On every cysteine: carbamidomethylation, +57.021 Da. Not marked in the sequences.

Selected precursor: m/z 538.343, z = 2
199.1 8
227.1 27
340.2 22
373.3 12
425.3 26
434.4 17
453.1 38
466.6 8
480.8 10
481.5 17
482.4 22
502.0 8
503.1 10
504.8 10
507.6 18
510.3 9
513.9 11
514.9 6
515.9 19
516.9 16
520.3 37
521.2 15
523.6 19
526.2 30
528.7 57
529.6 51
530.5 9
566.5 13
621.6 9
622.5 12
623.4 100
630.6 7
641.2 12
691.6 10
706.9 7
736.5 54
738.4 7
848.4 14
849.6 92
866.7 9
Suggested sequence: ILILGLDGAGK(+6) (confidence 99%)
Modifications: a heavy SILAC label on K11; Chemical formula: C43[13C]6H88N12O14; Calculated monoisotopic mass: 1074.6744 Da; Share of listed intensity explained: 48%; Source protein: ADP-ribosylation factor-like protein 1 (Arl1, P61211); Location: 20-30; Species: Mus musculus; Residues whose order the peaks leave open: L4-G5, G8-A9, G10-K11
Interpreted peaks:
623.4,y7 or b6
849.6,y9
736.5,y8
453.1,y5
227.1,b2
425.3,a4 or y9²⁺
340.2,b3
848.4,b9-H2O
566.5,y6
866.7,b9
510.3,b5
199.1,a2
738.4,b7

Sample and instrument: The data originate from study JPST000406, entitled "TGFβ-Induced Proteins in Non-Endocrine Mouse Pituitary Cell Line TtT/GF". Derived from Mus musculus. The sample: strain: TtT/GF; material: cultured cells; silac mix: vehicle (light) and TGFβ (heavy); fraction: fraction 13. The protein sample was treated with trypsin for digestion. MS instrument: LTQ Orbitrap. The fragment scans are low resolution (about ±0.5 m/z).